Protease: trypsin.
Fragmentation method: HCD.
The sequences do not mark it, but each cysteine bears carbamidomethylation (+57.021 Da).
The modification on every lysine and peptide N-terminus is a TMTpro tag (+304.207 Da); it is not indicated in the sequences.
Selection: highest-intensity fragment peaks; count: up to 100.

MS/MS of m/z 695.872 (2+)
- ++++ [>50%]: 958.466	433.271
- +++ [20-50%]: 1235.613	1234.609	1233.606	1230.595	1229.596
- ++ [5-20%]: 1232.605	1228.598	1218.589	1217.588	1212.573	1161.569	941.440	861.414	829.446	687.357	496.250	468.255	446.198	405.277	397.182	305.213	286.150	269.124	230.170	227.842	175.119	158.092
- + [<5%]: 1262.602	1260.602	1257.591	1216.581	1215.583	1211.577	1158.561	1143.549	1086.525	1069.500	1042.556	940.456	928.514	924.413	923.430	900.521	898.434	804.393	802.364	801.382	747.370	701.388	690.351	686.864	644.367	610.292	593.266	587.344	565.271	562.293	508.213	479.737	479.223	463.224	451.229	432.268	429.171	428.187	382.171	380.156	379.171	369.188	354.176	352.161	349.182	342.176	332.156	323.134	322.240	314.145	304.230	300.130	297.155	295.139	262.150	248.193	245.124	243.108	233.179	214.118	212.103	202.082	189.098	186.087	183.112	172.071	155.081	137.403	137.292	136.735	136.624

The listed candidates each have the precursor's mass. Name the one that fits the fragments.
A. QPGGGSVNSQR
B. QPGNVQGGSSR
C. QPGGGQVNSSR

C, peptide QPGGGQVNSSR. The b and y ion matches total 11 for A, 14 for B and 18 for C.

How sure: 0.99
Explained peaks: 175.119 [y1], 262.150 [y2], 349.182 [y3], 463.224 [y4], 562.293 [y5], 690.351 [y6], 747.370 [y7], 804.393 [y8], 861.414 [y9], 958.466 [y10], 479.737 [y10++], 433.271 [b1], 587.344 [b3], 644.367 [b4], 701.388 [b5], 829.446 [b6], 928.514 [b7], 1042.556 [b8], 158.092 [y1-NH3], 245.124 [y2-NH3], 332.156 [y3-NH3], 446.198 [y4-NH3], 940.456 [y10-H2O], 941.440 [y10-NH3], 405.277 [a1], 900.521 [a7], 686.864 [parent-H2O++], 687.357 [parent-NH3++], 172.071 [GGG internal], 212.103 [PGG internal], 243.108 [GGQ internal], 269.124 [PGGG internal], 300.130 [GGGQ internal], 342.176 [QVN internal], 397.182 [PGGGQ internal], 496.250 [PGGGQV internal], 305.213 [intact tag]